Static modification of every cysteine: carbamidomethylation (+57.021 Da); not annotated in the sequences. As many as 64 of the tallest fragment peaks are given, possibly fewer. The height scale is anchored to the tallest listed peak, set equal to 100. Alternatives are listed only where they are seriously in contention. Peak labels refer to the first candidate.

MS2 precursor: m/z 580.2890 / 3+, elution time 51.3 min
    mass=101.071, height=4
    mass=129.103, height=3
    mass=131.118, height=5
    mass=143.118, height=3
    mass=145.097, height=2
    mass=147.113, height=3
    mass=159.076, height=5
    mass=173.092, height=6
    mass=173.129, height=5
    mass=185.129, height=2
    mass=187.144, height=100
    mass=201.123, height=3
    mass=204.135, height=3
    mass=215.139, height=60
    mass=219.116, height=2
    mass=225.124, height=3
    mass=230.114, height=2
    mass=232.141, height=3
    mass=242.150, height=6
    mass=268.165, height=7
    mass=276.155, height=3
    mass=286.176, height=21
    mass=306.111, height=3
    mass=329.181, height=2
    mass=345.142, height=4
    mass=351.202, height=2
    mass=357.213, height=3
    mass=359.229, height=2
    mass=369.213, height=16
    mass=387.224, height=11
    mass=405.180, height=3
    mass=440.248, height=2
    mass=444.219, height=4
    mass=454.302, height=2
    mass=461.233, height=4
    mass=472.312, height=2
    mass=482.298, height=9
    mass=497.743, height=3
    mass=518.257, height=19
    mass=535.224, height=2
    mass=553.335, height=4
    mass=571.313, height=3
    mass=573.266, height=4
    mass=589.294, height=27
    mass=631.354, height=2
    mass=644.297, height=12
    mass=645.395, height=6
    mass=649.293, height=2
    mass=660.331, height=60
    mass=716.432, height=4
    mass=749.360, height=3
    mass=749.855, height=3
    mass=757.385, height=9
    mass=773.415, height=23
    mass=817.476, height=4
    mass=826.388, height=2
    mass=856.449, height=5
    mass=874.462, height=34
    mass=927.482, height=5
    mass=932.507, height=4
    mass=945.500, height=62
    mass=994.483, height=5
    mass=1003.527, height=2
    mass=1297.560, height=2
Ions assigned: b2 at 242.150; y8 at 994.483; imm(Q) at 101.071; b2-17 at 225.124; y13(2+)+i at 749.855; y8(2+) at 497.743; y13(2+) at 749.360; y6-17(2+) at 405.180; y11(2+) at 649.293; y6 at 826.388; y11 at 1297.560; y4 at 535.224; b3 at 329.181
Leading candidate: IQSISTDPAYKAECR (probable)
PTMs: only the fixed ones | Chemical formula: C73H119N21O26S | Monoisotopic mass: 1737.8356 Da | Precursor error: +5.5 ppm | Explained intensity: 6% | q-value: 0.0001 | Order not fixed by the main ion series: I1-Q2, S5-D7, P8-A9, Y10-K11, A12-R15
Likely also present: TLATIAAGGQEK [z=2] - y1 at 147.113; b2 at 215.139; y2 at 276.155; b3 at 286.176; b4 at 387.224; y4 at 461.233; y5 at 518.257; y6 at 589.294; y7 at 660.331; y8 at 773.415; y9 at 874.462; y10 at 945.500

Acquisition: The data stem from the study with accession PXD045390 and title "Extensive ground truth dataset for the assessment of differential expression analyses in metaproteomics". Protein digestion was performed with trypsin. Instrument used: Orbitrap Exploris 480. Fragmentation used: HCD.